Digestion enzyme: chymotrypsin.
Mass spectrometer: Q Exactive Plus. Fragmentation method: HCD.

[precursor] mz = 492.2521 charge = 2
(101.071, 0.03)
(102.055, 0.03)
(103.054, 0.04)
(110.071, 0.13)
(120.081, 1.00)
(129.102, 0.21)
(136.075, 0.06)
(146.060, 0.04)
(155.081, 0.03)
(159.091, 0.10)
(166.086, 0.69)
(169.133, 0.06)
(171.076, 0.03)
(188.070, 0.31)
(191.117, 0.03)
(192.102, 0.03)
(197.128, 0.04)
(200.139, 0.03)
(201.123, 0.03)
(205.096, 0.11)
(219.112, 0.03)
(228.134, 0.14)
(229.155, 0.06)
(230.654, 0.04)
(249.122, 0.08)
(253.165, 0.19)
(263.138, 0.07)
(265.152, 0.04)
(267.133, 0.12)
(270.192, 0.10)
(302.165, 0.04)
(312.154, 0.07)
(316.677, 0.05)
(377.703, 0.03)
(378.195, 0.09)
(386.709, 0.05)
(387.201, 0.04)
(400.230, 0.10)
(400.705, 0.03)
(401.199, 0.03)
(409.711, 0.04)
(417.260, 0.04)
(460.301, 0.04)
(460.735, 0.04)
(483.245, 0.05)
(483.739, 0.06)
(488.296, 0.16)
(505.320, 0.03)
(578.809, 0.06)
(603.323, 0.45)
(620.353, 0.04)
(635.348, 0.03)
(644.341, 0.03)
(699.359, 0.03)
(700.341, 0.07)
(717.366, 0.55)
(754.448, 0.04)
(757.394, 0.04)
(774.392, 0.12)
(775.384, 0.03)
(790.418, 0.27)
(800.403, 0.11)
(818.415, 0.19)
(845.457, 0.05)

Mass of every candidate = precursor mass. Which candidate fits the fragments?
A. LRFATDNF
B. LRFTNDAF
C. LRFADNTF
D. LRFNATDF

Answer: C (LRFADNTF).

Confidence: confident, 99%
Peaks accounted for: 120.081 [F immonium], 166.086 [y1], 191.117 [int. FA-CO], 219.112 [int. FA], 249.122 [y2-H2O], 253.165 [b2-NH3], 267.133 [y2], 270.192 [b2], 302.165 [b5(2+)], 400.230 [b3-NH3], 400.705 [b7-H2O(2+)], 401.199 [b7-NH3(2+)], 409.711 [b7(2+)], 417.260 [b3], 460.301 [a4], 483.245 [p-H2O(2+)], 483.739 [p-NH3(2+)], 488.296 [b4], 603.323 [b5], 699.359 [b6-H2O], 700.341 [b6-NH3], 717.366 [b6], 790.418 [a7], 800.403 [b7-H2O], 818.415 [b7]